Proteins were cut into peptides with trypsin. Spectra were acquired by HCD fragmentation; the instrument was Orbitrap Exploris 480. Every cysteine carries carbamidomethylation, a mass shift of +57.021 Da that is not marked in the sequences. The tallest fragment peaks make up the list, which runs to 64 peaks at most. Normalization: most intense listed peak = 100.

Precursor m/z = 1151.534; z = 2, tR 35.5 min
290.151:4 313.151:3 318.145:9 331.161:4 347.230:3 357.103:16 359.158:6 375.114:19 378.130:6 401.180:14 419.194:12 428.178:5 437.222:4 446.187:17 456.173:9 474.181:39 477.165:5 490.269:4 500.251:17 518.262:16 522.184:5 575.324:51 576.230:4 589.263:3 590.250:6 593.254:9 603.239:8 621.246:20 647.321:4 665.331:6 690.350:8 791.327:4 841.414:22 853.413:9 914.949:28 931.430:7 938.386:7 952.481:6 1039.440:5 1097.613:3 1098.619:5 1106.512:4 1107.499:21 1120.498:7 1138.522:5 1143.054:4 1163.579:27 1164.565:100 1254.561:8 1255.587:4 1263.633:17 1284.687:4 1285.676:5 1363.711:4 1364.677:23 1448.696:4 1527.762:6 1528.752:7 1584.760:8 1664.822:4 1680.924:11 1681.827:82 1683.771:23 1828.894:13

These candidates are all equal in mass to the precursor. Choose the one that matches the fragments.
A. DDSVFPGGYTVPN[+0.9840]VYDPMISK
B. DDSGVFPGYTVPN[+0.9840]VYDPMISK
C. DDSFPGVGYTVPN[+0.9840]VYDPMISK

B
Count the b and y ions that match: 13 for A, 20 for B and 13 for C.

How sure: 98%
Identified fragments: y3 = 347.230, y5 = 575.324, y6 = 690.350, y7 = 853.413, y8 = 952.481, y10 = 1164.565, y11 = 1263.633, y12 = 1364.677, y13 = 1527.762, y14 = 1584.760, y15 = 1681.827, y15^2 = 841.414, y16 = 1828.894, y16^2 = 914.949, b4 = 375.114, b5 = 474.181, b6 = 621.246, b9 = 938.386, b10 = 1039.440, b11 = 1138.522, b4-H2O = 357.103, b5-H2O = 456.173, b6-H2O = 603.239, b11-H2O = 1120.498, a5 = 446.187, internal PGY = 318.145, internal DSGV = 359.158, internal PGYT = 419.194, internal PGYTV = 518.262, internal PN[+0.9840]VYD = 590.250